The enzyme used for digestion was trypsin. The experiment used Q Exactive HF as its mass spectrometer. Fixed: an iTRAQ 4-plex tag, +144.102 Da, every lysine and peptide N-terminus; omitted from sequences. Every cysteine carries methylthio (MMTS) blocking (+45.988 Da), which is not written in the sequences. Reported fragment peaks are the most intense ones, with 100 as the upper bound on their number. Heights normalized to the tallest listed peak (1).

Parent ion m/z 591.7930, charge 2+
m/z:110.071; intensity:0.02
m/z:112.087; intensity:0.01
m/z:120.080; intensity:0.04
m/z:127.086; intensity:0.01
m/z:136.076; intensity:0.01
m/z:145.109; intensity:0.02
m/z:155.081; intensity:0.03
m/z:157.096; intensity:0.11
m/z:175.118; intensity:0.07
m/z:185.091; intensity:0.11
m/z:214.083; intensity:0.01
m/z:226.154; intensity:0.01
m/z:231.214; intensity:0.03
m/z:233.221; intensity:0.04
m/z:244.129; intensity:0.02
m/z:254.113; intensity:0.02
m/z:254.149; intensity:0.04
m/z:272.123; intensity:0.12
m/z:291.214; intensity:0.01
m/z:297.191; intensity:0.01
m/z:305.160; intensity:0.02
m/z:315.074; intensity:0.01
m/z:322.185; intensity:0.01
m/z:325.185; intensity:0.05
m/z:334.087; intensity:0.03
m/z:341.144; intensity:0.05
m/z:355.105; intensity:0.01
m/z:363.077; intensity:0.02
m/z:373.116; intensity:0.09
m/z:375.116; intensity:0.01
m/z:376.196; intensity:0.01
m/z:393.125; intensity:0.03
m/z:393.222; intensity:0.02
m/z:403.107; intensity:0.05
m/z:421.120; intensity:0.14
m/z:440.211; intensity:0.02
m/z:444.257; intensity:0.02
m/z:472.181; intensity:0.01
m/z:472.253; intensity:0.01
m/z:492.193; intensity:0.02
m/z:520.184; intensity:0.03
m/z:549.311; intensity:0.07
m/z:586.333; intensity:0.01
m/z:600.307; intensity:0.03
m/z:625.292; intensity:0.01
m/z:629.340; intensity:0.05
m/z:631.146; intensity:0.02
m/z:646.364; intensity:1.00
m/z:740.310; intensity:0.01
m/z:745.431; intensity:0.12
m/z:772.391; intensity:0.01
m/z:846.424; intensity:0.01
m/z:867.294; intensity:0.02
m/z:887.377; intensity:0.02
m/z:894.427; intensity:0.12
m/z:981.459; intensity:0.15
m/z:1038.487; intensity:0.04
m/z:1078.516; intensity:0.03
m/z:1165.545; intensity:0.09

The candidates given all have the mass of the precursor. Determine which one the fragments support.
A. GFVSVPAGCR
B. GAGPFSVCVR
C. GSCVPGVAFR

GSCVPGVAFR, choice C.

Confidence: very likely, 90%
Peak annotations: 175.118 = y1; 322.185 = y2; 393.222 = y3; 549.311 = y5; 646.364 = y6; 745.431 = y7; 894.427 = y8; 981.459 = y9; 305.160 = y2-NH3; 376.196 = y3-NH3; 629.340 = y6-NH3; 127.086 = PG-CO internal; 155.081 = PG internal; 157.096 = GV internal; 254.149 = VPG internal; 325.185 = PGVA internal; 472.253 = PGVAF internal; 112.087 = Imm-R-NH3; 120.080 = Imm-F; 145.109 = whole tag